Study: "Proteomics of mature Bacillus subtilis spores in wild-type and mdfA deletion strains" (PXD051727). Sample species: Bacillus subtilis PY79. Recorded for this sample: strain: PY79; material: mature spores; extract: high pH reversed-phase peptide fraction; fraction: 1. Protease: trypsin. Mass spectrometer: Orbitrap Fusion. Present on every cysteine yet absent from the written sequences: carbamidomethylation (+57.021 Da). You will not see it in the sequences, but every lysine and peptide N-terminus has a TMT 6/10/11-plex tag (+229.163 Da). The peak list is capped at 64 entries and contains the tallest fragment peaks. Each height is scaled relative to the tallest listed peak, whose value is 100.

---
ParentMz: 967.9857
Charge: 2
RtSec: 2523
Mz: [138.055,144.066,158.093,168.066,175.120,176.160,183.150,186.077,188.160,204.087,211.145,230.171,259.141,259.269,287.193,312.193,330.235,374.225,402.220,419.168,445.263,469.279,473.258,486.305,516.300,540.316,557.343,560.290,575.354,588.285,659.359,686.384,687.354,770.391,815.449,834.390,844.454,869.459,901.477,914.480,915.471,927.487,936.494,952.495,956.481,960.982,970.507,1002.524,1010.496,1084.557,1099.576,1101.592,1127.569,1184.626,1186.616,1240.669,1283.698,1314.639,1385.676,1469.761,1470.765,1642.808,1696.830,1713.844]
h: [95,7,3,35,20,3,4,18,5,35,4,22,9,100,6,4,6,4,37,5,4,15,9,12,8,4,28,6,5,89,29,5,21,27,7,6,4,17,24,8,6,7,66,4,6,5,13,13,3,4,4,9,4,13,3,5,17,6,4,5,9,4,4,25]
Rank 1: GDADVM[Oxidation]VTGGTEAPLTR (0.99)
Modifications: oxidation on M6
Chemical formula: C77[13C]4H136N21[15N]O30S
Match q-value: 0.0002
Fragment matches: y(1) at 175.120 | y(4) at 486.305 | y(5) at 557.343 | y(6) at 686.384 | y(8) at 844.454 | y(9) at 901.477 | y(10) at 1002.524 | y(11) at 1101.592 | b(1) at 287.193 | b(2) at 402.220 | b(3) at 473.258 | b(4) at 588.285 | b(5) at 687.354 | b(6) at 834.390 | y(1)-NH3 at 158.093 | y(2)-NH3 at 259.141 | y(4)-NH3 at 469.279 | y(5)-NH3 at 540.316 | y(11)-NH3 at 1084.557 | y(12)-CH4SO at 1184.626 | y(13)-CH4SO at 1283.698 | y(15)-CH4SO at 1469.761 | b(6)-CH4SO at 770.391 | b(7)-CH4SO at 869.459 | b(8)-CH4SO at 970.507 | b(12)-CH4SO at 1314.639 | b(13)-CH4SO at 1385.676 | a(2) at 374.225 | a(3) at 445.263 | a(4) at 560.290 | a(5) at 659.359 | internal PLT at 312.193 | whole tag at 230.171